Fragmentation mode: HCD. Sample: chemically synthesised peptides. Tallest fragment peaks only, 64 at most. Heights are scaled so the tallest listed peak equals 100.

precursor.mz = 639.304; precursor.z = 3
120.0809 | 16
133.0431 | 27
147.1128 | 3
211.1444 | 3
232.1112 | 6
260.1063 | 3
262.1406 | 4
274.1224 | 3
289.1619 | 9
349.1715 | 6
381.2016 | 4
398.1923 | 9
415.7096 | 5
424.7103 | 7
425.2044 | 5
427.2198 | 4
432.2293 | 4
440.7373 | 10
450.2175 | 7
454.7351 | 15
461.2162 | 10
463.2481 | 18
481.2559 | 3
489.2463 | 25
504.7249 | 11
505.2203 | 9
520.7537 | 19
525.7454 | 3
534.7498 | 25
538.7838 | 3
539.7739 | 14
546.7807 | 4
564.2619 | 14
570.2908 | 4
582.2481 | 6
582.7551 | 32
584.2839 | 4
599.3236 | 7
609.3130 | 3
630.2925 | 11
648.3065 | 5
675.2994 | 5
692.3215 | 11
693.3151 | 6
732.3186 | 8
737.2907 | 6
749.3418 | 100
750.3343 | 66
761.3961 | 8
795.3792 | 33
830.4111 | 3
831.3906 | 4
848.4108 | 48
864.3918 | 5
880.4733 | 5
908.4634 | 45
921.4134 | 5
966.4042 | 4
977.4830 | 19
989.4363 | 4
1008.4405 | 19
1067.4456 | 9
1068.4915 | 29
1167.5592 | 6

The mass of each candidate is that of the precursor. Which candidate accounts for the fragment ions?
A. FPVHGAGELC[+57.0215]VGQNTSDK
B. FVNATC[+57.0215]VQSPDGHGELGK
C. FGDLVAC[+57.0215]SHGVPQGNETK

Candidate A, FPVHGAGELC[+57.0215]VGQNTSDK. Matching the b and y ions to the spectrum gives 21 for A, 4 for B and 1 for C.

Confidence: 99%
Peaks accounted for:
749.3418,y7
848.4108,y8
908.4634,b9
795.3792,b8
1068.4915,b10
133.0431,immonium C(cam)
534.7498,b10++
1008.4405,y9
463.2481,b4-H2O
120.0809,immonium F
454.7351,b9++
564.2619,y5
504.7249,y9++
692.3215,y6
398.1923,b8++
732.3186,y7-NH3
450.2175,y4
424.7103,y8++
349.1715,y3
1167.5592,b11
232.1112,int C[+57.0215]V-CO
675.2994,y6-NH3
831.3906,y8-NH3
584.2839,b11++
262.1406,y2
274.1224,y5-NH3++
609.3130,b6
481.2559,b4
525.7454,b10-H2O++
260.1063,int C[+57.0215]V
147.1128,y1